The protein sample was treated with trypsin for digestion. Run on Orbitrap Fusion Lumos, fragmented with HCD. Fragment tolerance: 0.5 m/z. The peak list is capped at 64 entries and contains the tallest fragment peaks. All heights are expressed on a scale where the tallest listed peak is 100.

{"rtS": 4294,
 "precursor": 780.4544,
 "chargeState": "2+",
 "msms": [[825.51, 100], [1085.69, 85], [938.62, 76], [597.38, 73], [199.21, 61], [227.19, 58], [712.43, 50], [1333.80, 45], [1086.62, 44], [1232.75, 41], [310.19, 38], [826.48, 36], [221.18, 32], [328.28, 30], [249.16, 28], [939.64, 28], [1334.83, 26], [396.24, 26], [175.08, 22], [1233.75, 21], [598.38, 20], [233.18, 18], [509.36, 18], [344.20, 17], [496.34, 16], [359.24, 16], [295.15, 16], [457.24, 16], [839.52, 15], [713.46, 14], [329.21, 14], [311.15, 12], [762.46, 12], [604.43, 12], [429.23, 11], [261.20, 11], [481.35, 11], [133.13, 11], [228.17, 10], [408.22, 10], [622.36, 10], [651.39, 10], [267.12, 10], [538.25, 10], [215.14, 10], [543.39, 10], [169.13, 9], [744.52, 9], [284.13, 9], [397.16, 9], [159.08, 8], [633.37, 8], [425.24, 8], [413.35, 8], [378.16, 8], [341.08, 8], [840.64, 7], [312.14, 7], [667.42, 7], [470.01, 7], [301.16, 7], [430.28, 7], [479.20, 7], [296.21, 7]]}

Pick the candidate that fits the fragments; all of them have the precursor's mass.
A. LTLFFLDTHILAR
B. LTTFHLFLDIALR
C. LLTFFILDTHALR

Answer C: LLTFFILDTHALR.

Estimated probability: 0.99
Peak labels:
y1 175.08
y3 359.24
y4 496.34
y5 597.38
y6 712.43
y7 825.51
y7(2+) 413.35
y8 938.62
y8(2+) 470.01
y9 1085.69
y9(2+) 543.39
y10 1232.75
y11 1333.80
y11(2+) 667.42
b2 227.19
b3 328.28
b5 622.36
y4-NH3 479.20
b3-H2O 310.19
b4-H2O 457.24
b5-H2O 604.43
a2 199.21
y5+i 598.38
y6+i 713.46
y7+i 826.48
y8+i 939.64
y9+i 1086.62
y10+i 1233.75
y11+i 1334.83